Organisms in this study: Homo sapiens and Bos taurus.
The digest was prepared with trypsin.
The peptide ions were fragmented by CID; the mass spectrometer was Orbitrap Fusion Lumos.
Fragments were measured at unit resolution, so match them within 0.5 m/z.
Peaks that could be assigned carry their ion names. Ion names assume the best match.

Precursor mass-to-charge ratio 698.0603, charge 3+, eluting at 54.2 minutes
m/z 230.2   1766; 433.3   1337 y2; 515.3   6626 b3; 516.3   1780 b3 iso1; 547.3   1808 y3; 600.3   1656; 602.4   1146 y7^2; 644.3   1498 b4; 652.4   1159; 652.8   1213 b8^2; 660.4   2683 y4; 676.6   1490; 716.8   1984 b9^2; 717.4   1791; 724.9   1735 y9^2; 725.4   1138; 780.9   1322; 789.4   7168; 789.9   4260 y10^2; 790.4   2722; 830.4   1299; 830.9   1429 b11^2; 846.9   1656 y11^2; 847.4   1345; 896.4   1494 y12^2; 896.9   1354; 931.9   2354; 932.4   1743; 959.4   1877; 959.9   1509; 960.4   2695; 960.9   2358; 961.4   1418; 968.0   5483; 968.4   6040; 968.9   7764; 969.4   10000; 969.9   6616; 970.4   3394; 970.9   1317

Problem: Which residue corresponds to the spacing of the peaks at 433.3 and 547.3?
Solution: Measured gap 114.0 versus residue mass 114.0: a match to asparagine (N).

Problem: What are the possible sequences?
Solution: {"[TMT6plex]-AVDEMNGK[TMT6plex]ELNGK[TMT6plex]": "99%"}

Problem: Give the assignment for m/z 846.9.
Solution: For m/z 846.9, the assignment is y11^2: the last 11 residues (DEMNGKELNGK), charge 2+.

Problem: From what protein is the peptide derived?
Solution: Polyadenylate-binding protein 1 (PABPC1, P11940, Homo sapiens), residues 247 to 259 (not unique: other genes encoding it, 2).

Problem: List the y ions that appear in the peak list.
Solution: y2, y3, y4, y7, y9, y10, y11 and y12.

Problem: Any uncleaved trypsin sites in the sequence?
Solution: It contains 1, located after K8.